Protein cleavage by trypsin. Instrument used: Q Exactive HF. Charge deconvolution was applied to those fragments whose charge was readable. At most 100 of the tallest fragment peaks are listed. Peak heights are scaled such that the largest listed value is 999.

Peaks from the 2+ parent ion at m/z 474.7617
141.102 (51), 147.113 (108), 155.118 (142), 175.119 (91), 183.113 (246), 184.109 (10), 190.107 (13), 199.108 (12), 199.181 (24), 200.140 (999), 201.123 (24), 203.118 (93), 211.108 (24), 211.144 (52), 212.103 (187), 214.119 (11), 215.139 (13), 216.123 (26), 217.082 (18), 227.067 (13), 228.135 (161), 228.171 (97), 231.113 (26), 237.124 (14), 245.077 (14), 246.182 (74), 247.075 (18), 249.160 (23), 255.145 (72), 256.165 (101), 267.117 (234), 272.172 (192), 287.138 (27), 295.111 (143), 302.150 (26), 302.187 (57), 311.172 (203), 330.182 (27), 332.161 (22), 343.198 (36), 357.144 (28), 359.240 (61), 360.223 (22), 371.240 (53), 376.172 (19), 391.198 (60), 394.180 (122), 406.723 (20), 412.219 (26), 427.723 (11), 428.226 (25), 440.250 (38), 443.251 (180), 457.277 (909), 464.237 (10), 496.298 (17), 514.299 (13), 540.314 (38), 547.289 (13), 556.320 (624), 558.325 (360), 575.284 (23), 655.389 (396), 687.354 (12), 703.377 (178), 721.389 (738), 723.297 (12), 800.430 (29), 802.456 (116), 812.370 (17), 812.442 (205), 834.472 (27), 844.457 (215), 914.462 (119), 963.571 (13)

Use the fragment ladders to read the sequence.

Taking the precursor at m/z 474.7617 with its charge of 2+, we get a neutral mass of 947.509 Da.

y ladder (C-terminus first), start = water + proton (19.018):
y1 147.113: +128.095 = K
y2 246.182: +99.069 = V
y3 360.223: +114.041 = N
y4 457.277: +97.054 = P
y5 558.325: +101.048 = T
y6 721.389: +163.064 = Y
y7 834.472: +113.083 = L/I
From the end of the y ladder to the whole peptide (MH+): 114.04 = N

Reading the b ions from the N-terminus, with a proton (1.007) as the start:
b2 228.135: +227.128 = perhaps A + R, or L/I + N, or Q + V (order unknown)
b3 391.198: +163.063 = Y

The assignment is NLYTPNVK, and calculation gives its mass as 947.508 Da. Telling L from I takes more than these masses.

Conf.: 99%
Annotation:
a_2 200.140
y_4 457.277
y_6 721.389
y_5 558.325
internal PNV 311.172
internal PN 212.103
y_6-18 703.377
b_2 228.135
y_1 147.113
y_2-18 228.171
y_2 246.182
b_3 391.198
y_4-17 440.250
y_5-18 540.314
y_3-17 343.198
y_7 834.472
internal TPNV 412.219
b_2-17 211.108
y_3 360.223
internal TP 199.108
internal NV 214.119
internal PN-28 184.109